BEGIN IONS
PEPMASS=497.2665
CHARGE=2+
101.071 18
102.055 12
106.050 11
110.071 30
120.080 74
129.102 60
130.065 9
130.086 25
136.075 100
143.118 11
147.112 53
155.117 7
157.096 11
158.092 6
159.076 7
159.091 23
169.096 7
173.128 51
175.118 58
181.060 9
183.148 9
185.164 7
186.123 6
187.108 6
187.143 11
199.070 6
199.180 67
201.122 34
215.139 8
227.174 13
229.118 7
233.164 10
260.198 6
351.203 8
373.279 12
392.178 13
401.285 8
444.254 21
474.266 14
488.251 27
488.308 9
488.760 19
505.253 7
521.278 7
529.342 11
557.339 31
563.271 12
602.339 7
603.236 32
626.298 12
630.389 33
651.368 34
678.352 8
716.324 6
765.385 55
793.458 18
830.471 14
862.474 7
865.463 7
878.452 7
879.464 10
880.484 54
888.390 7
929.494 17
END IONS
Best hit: QDVYDLLK
Confidence: 99%
PTMs: none | Molecular formula: C45H72N10O15 | Calculated mass: 992.5179 Da | Error: +0.6 ppm | Intensity explained: 29% | Source protein: 26S proteasome non-ATPase regulatory subunit 1 (PSMD1, Q99460) | Protein positions: 491-498 | Protein's organism: Homo sapiens | Precursor neutral mass: 992.518 Da | Order not fixed by the main ion series: D2-V3
Peak assignments: 101.071 (a(1)), 129.102 (y(1)-18), 130.086 (y(1)-17), 136.075 (imm. Y), 147.112 (y(1)), 260.198 (y(2)), 373.279 (y(3)), 392.178 (internal YDL), 488.308 (y(4)), 603.236 (b(5)-18), 651.368 (y(5)), 716.324 (b(6)-18), 865.463 (y(7))

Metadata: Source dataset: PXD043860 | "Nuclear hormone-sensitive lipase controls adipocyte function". Taxonomy: Homo sapiens. The peptides result from digestion with trypsin. Instrument for these spectra: Q Exactive. Multiply charged fragments may be listed at their singly charged m/z, since the data were charge-deconvoluted.